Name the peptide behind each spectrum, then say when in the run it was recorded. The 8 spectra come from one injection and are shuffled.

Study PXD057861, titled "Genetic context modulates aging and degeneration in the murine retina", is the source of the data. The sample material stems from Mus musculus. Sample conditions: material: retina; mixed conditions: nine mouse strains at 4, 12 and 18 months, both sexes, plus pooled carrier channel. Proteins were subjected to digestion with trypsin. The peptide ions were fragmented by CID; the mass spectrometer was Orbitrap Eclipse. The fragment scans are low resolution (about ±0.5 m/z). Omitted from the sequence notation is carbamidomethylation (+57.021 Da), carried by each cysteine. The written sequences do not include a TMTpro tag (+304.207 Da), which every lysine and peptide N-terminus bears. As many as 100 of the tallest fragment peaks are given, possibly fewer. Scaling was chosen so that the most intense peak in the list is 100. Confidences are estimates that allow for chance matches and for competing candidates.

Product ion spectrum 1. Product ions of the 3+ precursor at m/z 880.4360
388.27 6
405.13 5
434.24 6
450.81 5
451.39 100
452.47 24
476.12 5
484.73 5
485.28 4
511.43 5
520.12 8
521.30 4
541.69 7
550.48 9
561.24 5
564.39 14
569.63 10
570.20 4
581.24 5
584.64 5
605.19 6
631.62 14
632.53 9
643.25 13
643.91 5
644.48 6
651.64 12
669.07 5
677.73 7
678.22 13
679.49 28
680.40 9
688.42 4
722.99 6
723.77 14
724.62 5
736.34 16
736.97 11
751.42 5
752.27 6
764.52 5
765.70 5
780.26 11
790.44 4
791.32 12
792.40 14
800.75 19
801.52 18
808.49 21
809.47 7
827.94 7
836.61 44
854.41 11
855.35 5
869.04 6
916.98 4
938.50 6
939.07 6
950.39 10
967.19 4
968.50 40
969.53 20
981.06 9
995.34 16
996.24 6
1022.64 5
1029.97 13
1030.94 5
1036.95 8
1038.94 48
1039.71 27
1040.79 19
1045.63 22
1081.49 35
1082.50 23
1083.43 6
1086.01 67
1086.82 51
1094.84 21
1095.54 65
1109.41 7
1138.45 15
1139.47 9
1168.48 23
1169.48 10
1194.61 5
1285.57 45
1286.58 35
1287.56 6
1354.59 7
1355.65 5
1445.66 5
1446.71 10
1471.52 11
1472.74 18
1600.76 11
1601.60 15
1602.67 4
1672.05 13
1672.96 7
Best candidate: EFSGENLGFWEACEDLK
Probability: 0.99
Matched peaks:
- 434.24: b1
- 451.39: y1
- 452.47: y1 isotope
- 564.39: y2
- 569.63: b8^2+
- 581.24: b2
- 643.25: b9^2+
- 678.22: y8^2+
- 679.49: y3
- 680.40: y3 isotope
- 736.34: b10^2+
- 751.42: y9^2+
- 780.26: y10^2+
- 790.44: y4-H2O
- 800.75: b11^2+
- 808.49: y4
- 809.47: y4 isotope
- 836.61: y11^2+ or b12^2+
- 854.41: b5
- 855.35: b5 isotope
- 950.39: b6-H2O or y5-H2O
- 968.50: y5 or b6
- 981.06: b14^2+
- 1038.94: b15^2+
- 1081.49: b7
- 1082.50: b7 isotope
- 1086.01: b16-H2O^2+
- 1138.45: b8
- 1139.47: b8 isotope
- 1168.48: y7
- 1169.48: y7 isotope
- 1285.57: b9
- 1286.58: b9 isotope
- 1354.59: y8
- 1355.65: y8 isotope
- 1600.76: b11
- 1672.05: y11 or b12
tR = 114.7 min

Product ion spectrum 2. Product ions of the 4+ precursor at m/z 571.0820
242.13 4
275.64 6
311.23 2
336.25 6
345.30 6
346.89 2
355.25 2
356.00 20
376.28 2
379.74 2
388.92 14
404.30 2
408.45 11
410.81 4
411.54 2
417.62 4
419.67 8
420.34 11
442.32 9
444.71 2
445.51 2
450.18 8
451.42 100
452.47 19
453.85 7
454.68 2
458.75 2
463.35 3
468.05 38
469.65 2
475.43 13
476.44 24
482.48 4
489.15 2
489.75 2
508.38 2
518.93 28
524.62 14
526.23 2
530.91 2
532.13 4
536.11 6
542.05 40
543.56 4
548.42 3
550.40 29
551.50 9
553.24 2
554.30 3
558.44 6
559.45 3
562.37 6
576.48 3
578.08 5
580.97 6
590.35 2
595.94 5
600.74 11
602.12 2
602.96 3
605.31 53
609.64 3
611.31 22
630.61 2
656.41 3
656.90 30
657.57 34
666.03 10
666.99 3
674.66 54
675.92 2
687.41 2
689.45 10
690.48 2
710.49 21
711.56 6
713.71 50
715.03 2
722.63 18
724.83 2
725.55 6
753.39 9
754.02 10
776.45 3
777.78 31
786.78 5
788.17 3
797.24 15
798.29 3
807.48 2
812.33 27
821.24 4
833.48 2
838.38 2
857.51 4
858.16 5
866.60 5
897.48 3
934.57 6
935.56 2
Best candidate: AVTISGTPDAIIQCVK
Probability: 0.99
Matched peaks:
- 356.00: y3^2+
- 451.42: y1
- 452.47: y1 isotope
- 468.05: b7^2+
- 475.43: b2
- 476.44: y5^2+
- 548.42: a3
- 550.40: y2
- 551.50: y2 isotope
- 558.44: b3-H2O
- 559.45: b3-H2O isotope
- 576.48: b3
- 656.90: b11-H2O^2+
- 674.66: y9^2+
- 689.45: b4
- 690.48: b4 isotope
- 710.49: y3
- 711.56: y3 isotope
- 713.71: b12-H2O^2+
- 722.63: b12^2+
- 753.39: y11^2+
- 776.45: b5
- 777.78: b13-H2O^2+
- 797.24: y12^2+
tR = 100.6 min

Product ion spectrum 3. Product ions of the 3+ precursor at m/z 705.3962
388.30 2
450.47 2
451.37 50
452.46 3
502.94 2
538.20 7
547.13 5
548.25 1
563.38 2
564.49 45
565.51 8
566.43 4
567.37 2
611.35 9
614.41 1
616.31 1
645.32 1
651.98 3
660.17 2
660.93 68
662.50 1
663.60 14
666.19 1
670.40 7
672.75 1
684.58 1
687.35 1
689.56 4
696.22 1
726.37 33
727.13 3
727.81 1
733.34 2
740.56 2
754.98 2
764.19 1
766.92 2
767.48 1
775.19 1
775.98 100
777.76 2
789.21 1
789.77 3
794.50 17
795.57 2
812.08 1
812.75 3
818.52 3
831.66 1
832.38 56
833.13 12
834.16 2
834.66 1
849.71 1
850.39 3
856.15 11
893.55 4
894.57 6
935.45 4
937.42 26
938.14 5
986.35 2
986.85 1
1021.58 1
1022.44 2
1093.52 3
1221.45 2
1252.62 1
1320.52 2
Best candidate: GEGGGATTSAQVMVIK
Probability: 0.99
Matched peaks:
- 451.37: y1
- 452.46: y1 isotope
- 564.49: y2
- 565.51: y2 isotope
- 611.35: b11^2+
- 651.98: b12-H2O^2+
- 660.93: b12^2+
- 663.60: y3
- 726.37: b13^2+
- 766.92: b14-H2O^2+
- 775.98: b14^2+
- 794.50: y4
- 795.57: y4 isotope
- 812.75: y14^2+
- 832.38: b15^2+
- 893.55: y5
- 935.45: b8
- 1022.44: b9
- 1093.52: b10
tR = 72.7 min

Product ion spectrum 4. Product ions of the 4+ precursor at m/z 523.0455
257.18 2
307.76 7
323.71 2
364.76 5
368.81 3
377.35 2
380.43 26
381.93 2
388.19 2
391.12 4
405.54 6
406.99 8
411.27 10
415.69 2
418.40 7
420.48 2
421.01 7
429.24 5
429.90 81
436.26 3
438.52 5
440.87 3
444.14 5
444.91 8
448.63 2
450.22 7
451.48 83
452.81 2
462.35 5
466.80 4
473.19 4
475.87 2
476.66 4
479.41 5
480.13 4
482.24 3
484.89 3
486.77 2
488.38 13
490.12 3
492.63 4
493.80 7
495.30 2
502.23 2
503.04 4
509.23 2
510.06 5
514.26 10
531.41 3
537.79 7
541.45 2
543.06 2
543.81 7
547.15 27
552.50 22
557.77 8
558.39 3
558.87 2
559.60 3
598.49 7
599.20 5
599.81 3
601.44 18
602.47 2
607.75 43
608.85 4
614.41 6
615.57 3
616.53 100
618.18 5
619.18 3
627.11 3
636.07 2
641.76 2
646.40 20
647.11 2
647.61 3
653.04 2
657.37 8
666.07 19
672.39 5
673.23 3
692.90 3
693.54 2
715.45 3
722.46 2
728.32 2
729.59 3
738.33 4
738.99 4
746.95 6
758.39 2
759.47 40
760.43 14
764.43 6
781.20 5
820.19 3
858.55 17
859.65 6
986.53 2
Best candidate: LLDLVQQSCNYK
Probability: 0.99
Matched peaks:
- 380.43: b4^2+
- 429.90: b5^2+
- 444.91: y4^2+
- 451.48: y1
- 488.38: y5^2+
- 531.41: b2
- 552.50: y6^2+
- 601.44: b8^2+
- 607.75: y7-H2O^2+ or y7-NH3^2+
- 614.41: y2
- 615.57: y2 isotope
- 616.53: y7^2+
- 646.40: b3
- 666.07: y8^2+
- 759.47: b4
- 760.43: b4 isotope
- 858.55: b5
- 859.65: b5 isotope
- 986.53: b6
tR = 107.3 min

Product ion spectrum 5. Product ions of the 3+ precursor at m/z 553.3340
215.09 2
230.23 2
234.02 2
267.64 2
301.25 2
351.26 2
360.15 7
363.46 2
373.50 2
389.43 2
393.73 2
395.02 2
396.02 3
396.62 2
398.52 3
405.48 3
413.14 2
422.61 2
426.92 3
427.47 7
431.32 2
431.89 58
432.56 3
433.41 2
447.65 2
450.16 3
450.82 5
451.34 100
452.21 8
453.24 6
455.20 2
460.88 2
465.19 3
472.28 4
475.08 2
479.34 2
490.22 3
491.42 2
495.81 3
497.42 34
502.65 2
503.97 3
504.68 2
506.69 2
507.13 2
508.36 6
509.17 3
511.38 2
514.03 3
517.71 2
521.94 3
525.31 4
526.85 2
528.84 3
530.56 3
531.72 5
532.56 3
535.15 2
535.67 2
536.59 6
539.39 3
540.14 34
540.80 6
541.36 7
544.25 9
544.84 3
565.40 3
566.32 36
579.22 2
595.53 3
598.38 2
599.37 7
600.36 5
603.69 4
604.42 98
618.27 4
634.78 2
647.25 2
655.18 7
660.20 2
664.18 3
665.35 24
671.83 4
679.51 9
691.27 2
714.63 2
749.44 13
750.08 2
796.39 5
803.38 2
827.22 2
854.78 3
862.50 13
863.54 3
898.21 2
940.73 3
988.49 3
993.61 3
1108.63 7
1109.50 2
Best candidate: LLSMLMDVK
Probability: 0.99
Matched peaks:
- 431.89: b5^2+
- 451.34: y1
- 452.21: y1 isotope
- 497.42: b6^2+
- 604.42: b8^2+
- 665.35: y3
- 749.44: b4
- 796.39: y4
- 862.50: b5
- 863.54: b5 isotope
- 993.61: b6
- 1108.63: b7
- 1109.50: b7 isotope
tR = 135.2 min

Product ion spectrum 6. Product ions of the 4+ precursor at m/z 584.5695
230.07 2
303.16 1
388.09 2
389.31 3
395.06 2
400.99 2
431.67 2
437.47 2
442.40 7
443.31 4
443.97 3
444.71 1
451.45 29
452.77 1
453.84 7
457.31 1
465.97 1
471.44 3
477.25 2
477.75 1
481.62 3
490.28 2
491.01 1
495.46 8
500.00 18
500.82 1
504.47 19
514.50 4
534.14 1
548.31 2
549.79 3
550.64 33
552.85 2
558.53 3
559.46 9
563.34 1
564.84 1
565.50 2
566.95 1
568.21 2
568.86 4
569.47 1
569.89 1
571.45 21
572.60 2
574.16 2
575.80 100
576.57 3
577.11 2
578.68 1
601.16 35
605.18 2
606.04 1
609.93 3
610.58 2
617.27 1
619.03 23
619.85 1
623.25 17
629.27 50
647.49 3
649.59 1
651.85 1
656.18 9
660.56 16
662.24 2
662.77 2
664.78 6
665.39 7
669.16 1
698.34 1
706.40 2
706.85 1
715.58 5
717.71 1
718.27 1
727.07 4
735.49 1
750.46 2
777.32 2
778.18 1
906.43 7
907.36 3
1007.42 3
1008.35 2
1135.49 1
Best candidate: DNAGDETQTTDKK
Probability: 0.99
Matched peaks:
- 442.40: y2^2+
- 451.45: y1
- 453.84: b6^2+
- 500.00: y3^2+
- 504.47: b7^2+
- 550.64: y4^2+
- 559.46: b8-H2O^2+
- 601.16: y5^2+
- 605.18: b3
- 606.04: b3 isotope
- 609.93: b9-H2O^2+
- 619.03: b9^2+
- 656.18: y6-H2O^2+
- 660.56: b10-H2O^2+
- 662.24: b4
- 715.58: y7^2+
- 727.07: b11^2+
- 777.32: b5
- 778.18: b5 isotope
- 906.43: b6
- 907.36: b6 isotope
- 1007.42: b7
tR = 38.0 min

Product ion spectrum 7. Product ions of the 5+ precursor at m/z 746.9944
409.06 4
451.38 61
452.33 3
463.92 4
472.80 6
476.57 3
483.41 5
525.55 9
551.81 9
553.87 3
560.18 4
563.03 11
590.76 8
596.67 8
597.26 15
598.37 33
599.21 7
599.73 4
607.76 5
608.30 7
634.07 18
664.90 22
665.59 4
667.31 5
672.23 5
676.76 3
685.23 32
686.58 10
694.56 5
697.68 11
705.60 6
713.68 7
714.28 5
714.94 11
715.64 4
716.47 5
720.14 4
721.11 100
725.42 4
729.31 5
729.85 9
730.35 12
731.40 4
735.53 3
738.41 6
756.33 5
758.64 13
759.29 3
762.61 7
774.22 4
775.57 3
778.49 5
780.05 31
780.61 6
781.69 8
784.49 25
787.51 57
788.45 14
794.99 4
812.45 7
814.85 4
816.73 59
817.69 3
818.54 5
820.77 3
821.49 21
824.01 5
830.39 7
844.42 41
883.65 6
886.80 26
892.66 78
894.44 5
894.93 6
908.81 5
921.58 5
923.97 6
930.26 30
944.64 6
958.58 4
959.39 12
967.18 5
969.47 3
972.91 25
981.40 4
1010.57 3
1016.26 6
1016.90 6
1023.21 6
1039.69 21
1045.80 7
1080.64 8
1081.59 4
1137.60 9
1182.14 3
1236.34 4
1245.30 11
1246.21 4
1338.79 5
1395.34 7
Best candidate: KIDSDSDGFLTENELSQWIQMSFK
Probability: 0.99
Matched peaks:
- 451.38: y1
- 452.33: y1 isotope
- 598.37: y2
- 599.21: y2 isotope
- 685.23: y3 or b7^2+
- 686.58: y8^2+
- 729.85: y9^2+
- 787.51: b9^2+
- 816.73: y4
- 817.69: y4 isotope
- 844.42: b10^2+
- 944.64: y5
- 959.39: b12^2+
- 972.91: y13^2+
- 1023.21: y14^2+
- 1039.69: y6-H2O
- 1080.64: b14^2+
tR = 139.8 min

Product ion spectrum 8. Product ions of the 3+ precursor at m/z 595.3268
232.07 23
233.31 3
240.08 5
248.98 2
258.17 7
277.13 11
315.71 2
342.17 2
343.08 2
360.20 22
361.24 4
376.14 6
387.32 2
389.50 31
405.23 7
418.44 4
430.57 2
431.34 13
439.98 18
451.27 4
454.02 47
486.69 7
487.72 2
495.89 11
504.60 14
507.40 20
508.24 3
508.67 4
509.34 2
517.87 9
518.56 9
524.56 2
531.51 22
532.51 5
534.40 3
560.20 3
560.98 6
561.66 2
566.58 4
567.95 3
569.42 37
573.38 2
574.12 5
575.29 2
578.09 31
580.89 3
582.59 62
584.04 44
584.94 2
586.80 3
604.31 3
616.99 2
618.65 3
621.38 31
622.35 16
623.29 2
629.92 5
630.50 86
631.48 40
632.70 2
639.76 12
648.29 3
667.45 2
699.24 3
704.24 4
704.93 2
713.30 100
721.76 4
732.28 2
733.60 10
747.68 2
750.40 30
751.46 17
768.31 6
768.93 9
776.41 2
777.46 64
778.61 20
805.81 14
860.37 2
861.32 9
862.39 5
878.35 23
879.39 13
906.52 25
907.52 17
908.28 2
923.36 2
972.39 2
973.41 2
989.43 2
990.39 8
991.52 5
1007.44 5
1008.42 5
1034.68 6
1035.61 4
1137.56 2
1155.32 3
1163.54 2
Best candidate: LIVFEQENFQGR
Probability: 0.99
Matched peaks:
- 232.07: y2
- 360.20: y3
- 361.24: y3 isotope
- 389.50: b4^2+
- 418.44: b1
- 439.98: y7^2+
- 454.02: b5^2+
- 504.60: y8^2+
- 507.40: y4
- 508.24: y4 isotope
- 517.87: b6^2+
- 531.51: b2
- 532.51: b2 isotope
- 578.09: y9^2+
- 582.59: b7^2+
- 621.38: y5
- 622.35: y5 isotope
- 630.50: b3
- 631.48: b3 isotope
- 639.76: b8^2+
- 713.30: b9^2+
- 750.40: y6
- 751.46: y6 isotope
- 805.81: b11^2+
- 861.32: y7-NH3
- 862.39: y7-NH3 isotope
- 878.35: y7
- 879.39: y7 isotope
- 906.52: b5
- 907.52: b5 isotope
- 990.39: y8-NH3
- 991.52: y8-NH3 isotope
- 1007.44: y8
- 1034.68: b6
- 1035.61: b6 isotope
- 1163.54: b7
tR = 99.1 min